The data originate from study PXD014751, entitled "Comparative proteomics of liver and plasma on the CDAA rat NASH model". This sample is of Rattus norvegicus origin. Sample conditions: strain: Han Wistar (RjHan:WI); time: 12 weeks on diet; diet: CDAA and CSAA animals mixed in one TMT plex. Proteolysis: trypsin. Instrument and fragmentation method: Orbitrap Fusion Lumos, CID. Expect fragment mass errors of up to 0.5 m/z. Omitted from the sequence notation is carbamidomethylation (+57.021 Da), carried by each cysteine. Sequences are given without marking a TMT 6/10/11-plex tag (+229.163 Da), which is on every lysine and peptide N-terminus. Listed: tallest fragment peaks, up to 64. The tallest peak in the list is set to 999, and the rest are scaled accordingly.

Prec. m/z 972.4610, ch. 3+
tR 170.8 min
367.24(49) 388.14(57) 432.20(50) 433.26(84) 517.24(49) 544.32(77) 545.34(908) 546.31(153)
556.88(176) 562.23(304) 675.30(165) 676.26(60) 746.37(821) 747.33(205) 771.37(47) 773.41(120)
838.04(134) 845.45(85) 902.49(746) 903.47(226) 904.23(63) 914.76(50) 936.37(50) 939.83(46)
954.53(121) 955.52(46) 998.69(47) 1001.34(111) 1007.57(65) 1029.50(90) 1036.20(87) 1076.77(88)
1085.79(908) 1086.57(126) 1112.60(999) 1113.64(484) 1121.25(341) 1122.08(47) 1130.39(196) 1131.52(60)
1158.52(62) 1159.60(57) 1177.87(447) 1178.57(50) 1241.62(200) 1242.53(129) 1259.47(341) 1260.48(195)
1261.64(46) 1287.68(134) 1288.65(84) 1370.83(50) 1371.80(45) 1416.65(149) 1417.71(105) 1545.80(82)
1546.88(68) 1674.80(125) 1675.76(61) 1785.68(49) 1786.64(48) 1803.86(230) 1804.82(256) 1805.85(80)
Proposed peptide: TTIPEEEEEEEEEPIGVAIEEER [almost certain, 99%]
PTMs: only the fixed ones
Elemental formula: C120[13C]4H196N27[15N]O52
Theoretical neutral mass: 2914.3658 Da
Precursor mass error: -1.6 ppm
Backbone bonds with an ion: 16 of 22
From protein: Lamin-B1 (Lmnb1, G3V7U4)
Location: 548-570
Taxon: Rattus norvegicus
Neutral mass: 2914.361 Da
Annotated peaks: 1112.60 -> y(10); 545.34 -> b(3); 1085.79 -> b(17) 2+; 746.37 -> y(6); 902.49 -> y(8); 1113.64 -> y(10) isotope; 1177.87 -> b(19) 2+; 1121.25 -> b(18) 2+; 562.23 -> y(4); 1804.82 -> b(13) isotope; 1803.86 -> b(13); 903.47 -> y(8) isotope; 747.33 -> y(6) isotope; 1241.62 -> y(11); 556.88 -> y(10) 2+; 675.30 -> y(5); 546.31 -> b(3) isotope; 1416.65 -> b(10); 838.04 -> b(12) 2+; 1287.68 -> b(9); 1674.80 -> b(12); 773.41 -> b(11) 2+; 1417.71 -> b(10) isotope; 1029.50 -> b(7); 1076.77 -> b(17)-H2O 2+; 1036.20 -> b(16) 2+; 845.45 -> y(7); 433.26 -> y(3); 1288.65 -> b(9) isotope; 1545.80 -> b(11); 544.32 -> y(4)-H2O; 1546.88 -> b(11) isotope; 1007.57 -> b(15) 2+; 1158.52 -> b(8); 1675.76 -> b(12) isotope; 676.26 -> y(5) isotope; 1159.60 -> b(8) isotope; 432.20 -> b(2); 1785.68 -> b(13)-H2O; 1786.64 -> b(13)-H2O isotope; 771.37 -> b(5)